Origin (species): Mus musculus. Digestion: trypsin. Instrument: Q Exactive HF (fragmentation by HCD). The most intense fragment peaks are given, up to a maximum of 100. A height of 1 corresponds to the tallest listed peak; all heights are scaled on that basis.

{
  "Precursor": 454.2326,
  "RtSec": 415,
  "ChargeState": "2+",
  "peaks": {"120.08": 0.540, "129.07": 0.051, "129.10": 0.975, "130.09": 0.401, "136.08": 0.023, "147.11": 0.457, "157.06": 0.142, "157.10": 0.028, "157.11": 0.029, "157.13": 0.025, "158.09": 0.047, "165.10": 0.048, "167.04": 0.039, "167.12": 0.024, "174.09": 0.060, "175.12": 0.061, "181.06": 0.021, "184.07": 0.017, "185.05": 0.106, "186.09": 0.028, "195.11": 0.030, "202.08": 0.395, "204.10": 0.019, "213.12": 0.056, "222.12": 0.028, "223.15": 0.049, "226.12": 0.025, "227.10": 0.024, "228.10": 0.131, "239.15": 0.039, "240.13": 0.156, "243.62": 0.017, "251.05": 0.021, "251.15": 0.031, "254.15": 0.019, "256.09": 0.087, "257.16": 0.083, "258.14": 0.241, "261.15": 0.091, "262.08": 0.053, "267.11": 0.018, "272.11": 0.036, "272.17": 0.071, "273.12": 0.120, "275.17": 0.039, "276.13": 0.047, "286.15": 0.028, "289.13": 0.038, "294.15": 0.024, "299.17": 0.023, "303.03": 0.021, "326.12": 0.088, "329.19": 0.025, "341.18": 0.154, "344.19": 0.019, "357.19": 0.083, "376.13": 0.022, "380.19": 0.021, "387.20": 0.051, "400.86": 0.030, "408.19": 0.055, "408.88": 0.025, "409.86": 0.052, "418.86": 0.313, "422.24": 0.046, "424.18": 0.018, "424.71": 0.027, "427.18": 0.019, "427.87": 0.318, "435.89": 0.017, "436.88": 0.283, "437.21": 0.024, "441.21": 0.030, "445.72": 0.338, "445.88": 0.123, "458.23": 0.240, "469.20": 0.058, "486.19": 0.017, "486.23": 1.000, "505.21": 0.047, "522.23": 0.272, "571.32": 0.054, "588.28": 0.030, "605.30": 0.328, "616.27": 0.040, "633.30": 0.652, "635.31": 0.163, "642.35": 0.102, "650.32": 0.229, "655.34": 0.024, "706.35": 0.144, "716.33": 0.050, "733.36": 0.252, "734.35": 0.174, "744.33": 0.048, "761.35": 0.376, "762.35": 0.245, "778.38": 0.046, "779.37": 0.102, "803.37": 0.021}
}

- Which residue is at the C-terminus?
  It is lysine (K).

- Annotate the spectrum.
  {"y1": 147.11, "y2": 275.17, "y3": 422.24, "b2": 286.15, "b3": 357.19, "b4": 486.23, "b4++": 243.62, "b5": 633.30, "b6": 761.35, "y1-H2O": 129.10, "y1-NH3": 130.09, "y2-H2O": 257.16, "y2-NH3": 258.14, "b4-NH3": 469.20, "b5-NH3": 616.27, "b6-NH3": 744.33, "a3": 329.19, "a4": 458.23, "a5": 605.30, "a6": 733.36, "parent-NH3++": 445.72, "internal FQ": 276.13, "imm. F": 120.08}

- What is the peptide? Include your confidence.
  REAEFQK (prob. 0.99)

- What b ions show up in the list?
  b2, b3, b4, b5 and b6.